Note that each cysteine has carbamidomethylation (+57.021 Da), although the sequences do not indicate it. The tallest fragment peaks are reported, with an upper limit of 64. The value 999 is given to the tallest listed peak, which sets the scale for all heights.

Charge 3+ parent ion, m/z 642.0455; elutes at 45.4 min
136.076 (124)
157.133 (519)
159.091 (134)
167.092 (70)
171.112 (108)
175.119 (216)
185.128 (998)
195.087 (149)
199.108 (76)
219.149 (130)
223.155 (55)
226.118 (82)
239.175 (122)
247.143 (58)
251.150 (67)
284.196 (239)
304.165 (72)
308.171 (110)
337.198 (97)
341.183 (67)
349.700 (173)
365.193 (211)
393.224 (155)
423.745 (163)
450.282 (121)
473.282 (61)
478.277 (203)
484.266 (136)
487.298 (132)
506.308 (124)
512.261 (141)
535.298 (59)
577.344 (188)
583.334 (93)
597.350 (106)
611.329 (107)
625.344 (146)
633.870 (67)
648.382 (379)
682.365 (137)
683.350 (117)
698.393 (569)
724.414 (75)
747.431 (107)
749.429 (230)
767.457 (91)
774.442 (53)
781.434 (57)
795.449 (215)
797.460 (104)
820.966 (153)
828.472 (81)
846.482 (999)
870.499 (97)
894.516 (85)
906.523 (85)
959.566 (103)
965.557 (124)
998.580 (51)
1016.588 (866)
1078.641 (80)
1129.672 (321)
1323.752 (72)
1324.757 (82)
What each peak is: 175.119 y1, 393.224 y3, 506.308 y4, 577.344 y5, 648.382 y6, 749.429 y7, 846.482 y8, 423.745 y8²⁺, 959.566 y9, 1016.588 y10, 1129.672 y11, 633.870 y12²⁺, 1323.752 y13, 747.431 y15²⁺, 820.966 y16²⁺, 870.499 y17²⁺, 185.128 b2, 284.196 b3, 795.449 b8, 965.557 b10, 1078.641 b11, 828.472 y8-H2O, 998.580 y10-H2O, 157.133 a2, 767.457 a8, 167.092 int. GH-CO, 171.112 int. AV, 195.087 int. GH, 199.108 int. PT, 219.149 int. VF-CO, 223.155 int. HI-CO, 247.143 int. VF, 251.150 int. HI, 304.165 int. VFG, 308.171 int. LGH, 341.183 int. PTAA, 365.193 int. GLGH, 1324.757 y13+i
Matches:
- IAVFGLGHIGLPTAALFAR (0.99)
Chemical formula: C92H146N24O21 | Calculated mass: 1923.1094 Da | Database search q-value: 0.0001 | Source protein: UDP-N-acetyl-D-mannosamine dehydrogenase (DNK57_06925, A0A842YS85) | Protein positions: 5-23

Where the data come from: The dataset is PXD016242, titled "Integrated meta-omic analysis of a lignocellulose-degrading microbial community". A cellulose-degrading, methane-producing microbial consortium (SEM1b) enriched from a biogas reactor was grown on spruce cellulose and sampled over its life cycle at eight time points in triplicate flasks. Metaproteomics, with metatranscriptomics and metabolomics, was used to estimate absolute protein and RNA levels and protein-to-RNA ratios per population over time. Conditions of this sample: organism: SEM1b microbial consortium (Ruminiclostridium thermocellum, Coprothermobacter proteolyticus, Methanothermobacter thermautotrophicus and others); material: cells from culture; medium: spruce cellulose medium; time: 18 h. Proteolysis was carried out with trypsin. The mass spectrometer used was Q Exactive, with HCD as the fragmentation method.